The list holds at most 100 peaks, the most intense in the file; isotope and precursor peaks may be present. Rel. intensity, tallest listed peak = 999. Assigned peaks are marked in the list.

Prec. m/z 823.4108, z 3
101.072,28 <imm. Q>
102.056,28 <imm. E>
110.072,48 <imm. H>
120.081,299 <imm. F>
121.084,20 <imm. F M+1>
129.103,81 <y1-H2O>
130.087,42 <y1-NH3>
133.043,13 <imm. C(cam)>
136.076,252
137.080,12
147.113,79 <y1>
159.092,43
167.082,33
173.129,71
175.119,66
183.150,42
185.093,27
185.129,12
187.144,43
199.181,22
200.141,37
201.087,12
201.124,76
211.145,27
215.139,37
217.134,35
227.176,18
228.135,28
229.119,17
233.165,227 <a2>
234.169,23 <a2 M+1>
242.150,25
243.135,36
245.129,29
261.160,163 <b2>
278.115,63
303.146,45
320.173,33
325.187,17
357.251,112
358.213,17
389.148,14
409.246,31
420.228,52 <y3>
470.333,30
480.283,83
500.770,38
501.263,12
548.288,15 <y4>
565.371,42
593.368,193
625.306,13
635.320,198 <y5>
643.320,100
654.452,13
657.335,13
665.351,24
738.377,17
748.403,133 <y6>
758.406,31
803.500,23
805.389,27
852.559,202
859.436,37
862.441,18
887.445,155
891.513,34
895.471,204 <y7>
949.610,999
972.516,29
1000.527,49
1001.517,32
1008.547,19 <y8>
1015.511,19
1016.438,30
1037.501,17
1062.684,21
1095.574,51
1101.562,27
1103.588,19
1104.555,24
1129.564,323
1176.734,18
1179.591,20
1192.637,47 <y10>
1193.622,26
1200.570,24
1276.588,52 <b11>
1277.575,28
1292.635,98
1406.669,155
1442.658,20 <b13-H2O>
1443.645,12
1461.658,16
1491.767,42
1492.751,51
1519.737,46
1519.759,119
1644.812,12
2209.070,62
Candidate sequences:
1. LFLTSEAHDDFPSIFLSQC[Carbamidomethyl]LK (prob. 99%)
Modified residues: carbamidomethylation on C19
Molecular formula: C113H170N26O34S
Calculated mass: 2467.2093 Da
Error: +0.5 ppm
Matched intensity: 27%
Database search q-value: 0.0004
Stretches of unproven order: L1-F2, L3-F11, P12-S13, C19-L20

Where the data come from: Sampled organism(s): Trypanosoma brucei. Sample conditions: material: cells; time: bloodstream form. The peptides result from digestion with trypsin. Measurements were performed with Q Exactive as the instrument. Processing: isotope clusters collapsed and converted to charge 1; other peaks left as measured.